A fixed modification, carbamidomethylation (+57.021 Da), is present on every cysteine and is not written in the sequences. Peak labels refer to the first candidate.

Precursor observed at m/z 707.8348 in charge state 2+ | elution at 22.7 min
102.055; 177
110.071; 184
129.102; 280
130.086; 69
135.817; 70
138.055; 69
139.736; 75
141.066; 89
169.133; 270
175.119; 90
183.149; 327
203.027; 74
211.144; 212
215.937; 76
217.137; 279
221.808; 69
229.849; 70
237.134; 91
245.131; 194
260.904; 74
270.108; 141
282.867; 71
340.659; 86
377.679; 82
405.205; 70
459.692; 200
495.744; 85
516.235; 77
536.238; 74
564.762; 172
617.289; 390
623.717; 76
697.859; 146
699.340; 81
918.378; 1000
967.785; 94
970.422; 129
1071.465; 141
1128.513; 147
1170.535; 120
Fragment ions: 175.12 [y1] | 617.29 [y5] | 377.68 [y6++] | 970.42 [y8] | 1071.47 [y9] | 536.24 [y9++] | 1170.54 [y10] | 245.13 [b2] | 217.14 [a2] | 102.06 [immonium E] | 110.07 [immonium H]
Assignment: LMVTSEHPESER (confident, 99%)
Elemental formula: C58H95N17O22S | Calculated monoisotopic mass: 1413.6558 Da | Mass error: -0.6 ppm | Share of listed intensity explained: 30% | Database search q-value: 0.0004 | Source protein: Spectrin beta chain (SPTBN2, A0A671YL46)

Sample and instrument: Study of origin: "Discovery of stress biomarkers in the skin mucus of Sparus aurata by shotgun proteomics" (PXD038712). Source organism: Sparus aurata. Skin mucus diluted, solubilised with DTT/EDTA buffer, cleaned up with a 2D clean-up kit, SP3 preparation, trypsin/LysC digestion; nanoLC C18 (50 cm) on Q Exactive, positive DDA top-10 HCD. The sample: material: skin mucus; treatment: hypoxia. Digestion of the proteins employed trypsin. Source instrument: Q Exactive.